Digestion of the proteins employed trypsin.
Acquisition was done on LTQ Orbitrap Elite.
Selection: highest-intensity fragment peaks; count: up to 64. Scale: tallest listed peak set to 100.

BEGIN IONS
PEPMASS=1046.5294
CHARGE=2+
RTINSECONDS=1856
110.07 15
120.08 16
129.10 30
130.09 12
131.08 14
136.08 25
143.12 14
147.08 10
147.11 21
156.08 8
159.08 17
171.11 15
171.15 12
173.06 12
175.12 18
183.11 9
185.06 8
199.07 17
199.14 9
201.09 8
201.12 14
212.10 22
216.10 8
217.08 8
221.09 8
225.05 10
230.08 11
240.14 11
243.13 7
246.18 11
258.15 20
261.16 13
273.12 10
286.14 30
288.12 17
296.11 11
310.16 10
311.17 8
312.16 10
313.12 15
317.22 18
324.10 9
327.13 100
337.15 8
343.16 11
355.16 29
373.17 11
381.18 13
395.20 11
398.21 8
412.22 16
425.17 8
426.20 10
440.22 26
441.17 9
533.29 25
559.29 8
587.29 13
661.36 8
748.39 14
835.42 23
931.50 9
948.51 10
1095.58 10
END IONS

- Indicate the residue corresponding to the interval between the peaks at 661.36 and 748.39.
  A gap of 87.03 fits serine (S), residue mass 87.03.

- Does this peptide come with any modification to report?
  Nope.

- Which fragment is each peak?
  147.11 = y1; 246.18 = y2; 317.22 = y3; 533.29 = y5; 661.36 = y7; 748.39 = y8; 835.42 = y9; 948.51 = y10; 1095.58 = y11; 173.06 = b2; 286.14 = b3; 373.17 = b4; 129.10 = y1-H2O; 130.09 = y1-NH3; 355.16 = b4-H2O; 426.20 = b5-H2O; 258.15 = a3; 216.10 = int SGA; 273.12 = int SAN; 288.12 = int ASE; 327.13 = int PND; 343.16 = int NDI; 440.22 = int PNDI; 587.29 = int PNDIF; 120.08 = immonium F

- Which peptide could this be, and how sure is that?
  {"DGLSANPNDIFLSSGASEAVK": "high"}

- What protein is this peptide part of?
  alanine transaminase (CSKR_101049, A0A419QHT4, Clonorchis sinensis), residues 146 to 166; the same sequence is also encoded elsewhere (other genes: 1).

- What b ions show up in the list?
  b2, b3 and b4.

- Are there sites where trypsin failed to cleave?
  None.

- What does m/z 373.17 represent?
  The ion b4 accounts for m/z 373.17: the first 4 residues (DGLS), charge 1+.